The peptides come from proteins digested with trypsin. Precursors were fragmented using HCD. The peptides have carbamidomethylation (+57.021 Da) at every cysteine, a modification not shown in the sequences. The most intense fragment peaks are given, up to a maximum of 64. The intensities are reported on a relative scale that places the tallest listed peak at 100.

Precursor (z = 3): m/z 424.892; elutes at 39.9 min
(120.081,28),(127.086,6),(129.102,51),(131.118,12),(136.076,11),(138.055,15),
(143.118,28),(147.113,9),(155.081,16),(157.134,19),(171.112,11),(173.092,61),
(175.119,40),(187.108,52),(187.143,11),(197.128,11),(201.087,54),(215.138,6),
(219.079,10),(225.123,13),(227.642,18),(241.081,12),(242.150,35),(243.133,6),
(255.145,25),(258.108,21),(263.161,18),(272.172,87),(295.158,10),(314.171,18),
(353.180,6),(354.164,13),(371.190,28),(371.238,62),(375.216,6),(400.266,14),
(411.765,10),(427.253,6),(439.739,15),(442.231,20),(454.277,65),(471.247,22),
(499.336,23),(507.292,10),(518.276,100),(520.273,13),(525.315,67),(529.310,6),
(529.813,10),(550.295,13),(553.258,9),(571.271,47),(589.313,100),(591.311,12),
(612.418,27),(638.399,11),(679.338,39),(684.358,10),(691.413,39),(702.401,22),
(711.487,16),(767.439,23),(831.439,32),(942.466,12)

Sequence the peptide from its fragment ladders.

Precursor (3+) at m/z 424.892: neutral mass 1271.654 Da.

The y ladder begins at 19.018 (water plus a proton) and is read from the C-terminus:
y1 175.119: +156.101 = R
y2 272.172: +97.053 = P
y3 371.238: +99.066 = V
y4 518.276: +147.038 = M(+15.99)
y5 589.313: +71.037 = A
y6 702.401: +113.088 = L/I
y7 831.439: +129.038 = E
End of the y ladder to MH+: 441.22 = unidentified residues

Start at 1.007 (a proton) and follow the b series from the N-terminus:
b2 201.087: +200.080 = a gap (could be A + E, in either order)
b3 314.171: +113.084 = L/I
b4 442.231: +128.060 = Q
b5 571.271: +129.040 = E
b6 684.358: +113.087 = L/I

Sequence with mass gaps: {200.080}LQELAM(+15.99)VPR. Leu and Ile weigh the same, so both are written L.

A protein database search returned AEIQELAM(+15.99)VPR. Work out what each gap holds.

200.080 Da is AE, whose residues add up to 200.080.
The peptide's calculated mass is 1271.654 Da.

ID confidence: 99%
Interpreted peaks:
173.092 a2
175.119 y1
197.128 internal VP
201.087 b2
215.138 internal EI-CO
219.079 internal AM(+15.99)
225.123 internal EI-H2O
242.150 internal IQ
243.133 internal EI
255.145 y2-NH3
258.108 internal QE
263.161 y5-CH4SO(2+)
272.172 y2
295.158 y5(2+)
314.171 b3
353.180 internal EIQ-H2O
371.190 internal EIQ
371.238 y3
442.231 b4
454.277 y4-CH4SO
471.247 y8-H2O(2+)
518.276 y4
525.315 y5-CH4SO
553.258 b5-H2O
571.271 b5
589.313 y5
638.399 y6-CH4SO
684.358 b6
702.401 y6
767.439 y7-CH4SO
831.439 y7
942.466 y8-NH3